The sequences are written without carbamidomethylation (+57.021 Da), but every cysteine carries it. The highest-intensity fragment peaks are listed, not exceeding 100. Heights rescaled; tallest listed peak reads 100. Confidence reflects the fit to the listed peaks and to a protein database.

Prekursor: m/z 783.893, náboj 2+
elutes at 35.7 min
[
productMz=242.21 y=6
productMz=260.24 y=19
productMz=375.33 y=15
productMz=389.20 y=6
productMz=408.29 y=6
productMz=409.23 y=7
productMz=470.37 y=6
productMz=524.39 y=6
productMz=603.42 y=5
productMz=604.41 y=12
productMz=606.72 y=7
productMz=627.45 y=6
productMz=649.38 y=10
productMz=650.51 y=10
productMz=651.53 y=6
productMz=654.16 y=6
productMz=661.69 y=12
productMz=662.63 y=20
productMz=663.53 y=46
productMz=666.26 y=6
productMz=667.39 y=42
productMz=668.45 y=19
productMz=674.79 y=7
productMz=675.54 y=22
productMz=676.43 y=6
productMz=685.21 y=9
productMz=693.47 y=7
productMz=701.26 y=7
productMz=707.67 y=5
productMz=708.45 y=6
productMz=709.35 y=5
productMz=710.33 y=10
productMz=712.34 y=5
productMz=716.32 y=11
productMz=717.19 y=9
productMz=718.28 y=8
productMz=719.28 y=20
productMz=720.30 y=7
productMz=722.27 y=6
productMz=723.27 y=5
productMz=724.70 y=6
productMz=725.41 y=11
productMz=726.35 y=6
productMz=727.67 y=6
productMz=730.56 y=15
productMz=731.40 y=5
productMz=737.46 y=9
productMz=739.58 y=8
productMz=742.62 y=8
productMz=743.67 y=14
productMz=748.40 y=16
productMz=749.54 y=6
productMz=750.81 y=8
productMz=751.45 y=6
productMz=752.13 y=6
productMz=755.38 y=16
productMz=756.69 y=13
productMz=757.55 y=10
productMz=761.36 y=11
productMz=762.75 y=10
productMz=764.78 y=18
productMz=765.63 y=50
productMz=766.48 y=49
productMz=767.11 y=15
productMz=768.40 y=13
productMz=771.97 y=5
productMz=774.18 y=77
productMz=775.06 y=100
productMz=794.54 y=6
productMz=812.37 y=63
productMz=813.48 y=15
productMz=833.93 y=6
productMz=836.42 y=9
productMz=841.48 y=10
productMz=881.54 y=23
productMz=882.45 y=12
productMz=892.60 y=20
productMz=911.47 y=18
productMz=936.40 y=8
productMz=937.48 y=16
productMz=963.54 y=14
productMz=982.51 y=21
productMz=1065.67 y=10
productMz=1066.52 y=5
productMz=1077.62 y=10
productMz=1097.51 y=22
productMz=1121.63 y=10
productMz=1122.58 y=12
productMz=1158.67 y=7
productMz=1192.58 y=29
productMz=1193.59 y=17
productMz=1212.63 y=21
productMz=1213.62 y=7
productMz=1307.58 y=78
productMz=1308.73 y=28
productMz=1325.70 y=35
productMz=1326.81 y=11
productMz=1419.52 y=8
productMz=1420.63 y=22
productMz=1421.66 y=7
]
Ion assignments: 260.24: y2+ +LK; 375.33: y3+ +D; 604.41: y5+ +ND; 812.37: y7+ +HA; 911.47: y8+ +V; 982.51: y9+ +A; 1097.51: y10+ +D; 1212.63: y11+ +D; 606.72: y11++; 1325.70: y12+ +L; 663.53: y12++; 470.37: b4+; 755.38: b7+ +DAV; 892.60: b8+ +H; 963.54: b9+ +A; 1077.62: b10+ +N; 1192.58: b11+ +D; 1307.58: b12+ +D; 1420.63: b13+ +L; 794.54: y7-H2O+; 737.46: b7-H2O+; 775.06: parent-H2O++; 813.48: y7+ isotope; 1193.59: b11+ isotope; 1213.62: y11+ isotope; 1308.73: b12+ isotope; 1326.81: y12+ isotope; 1421.66: b13+ isotope
Rank 1: LQLDDAVHANDDLK
Match confidence: 0.99
Lower-ranked matches: none found
Modified residues: none | Calculated monoisotopic mass: 1565.7686 Da | Matched intensity: 44% | Cleavages seen: 12 of 13 | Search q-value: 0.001 | Protein's organism: Mus musculus | Neutral mass: 1565.771 Da

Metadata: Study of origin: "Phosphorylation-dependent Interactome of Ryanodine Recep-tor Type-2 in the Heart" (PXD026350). This one is from Mus musculus. The study maps proteins that bind the cardiac ryanodine receptor RyR2 in mouse ventricles and asks how phosphorylation at serine 2814 changes these interactions. Wild-type ventricular lysates were pulled down with anti-RyR2 antibody, IgG isotype control or beads only. Parallel anti-RyR2 pull-downs were done from wild-type, S2814A (non-phosphorylatable) and S2814D (phosphomimetic) knock-in mice. Recorded for this sample: material: heart ventricle lysate; treatment: IgG isotype control antibody. Proteins were proteolysed with trypsin. Precursors were fragmented using CID; instrument: LTQ Orbitrap Discovery. Fragment m/z values are accurate only to about 0.5.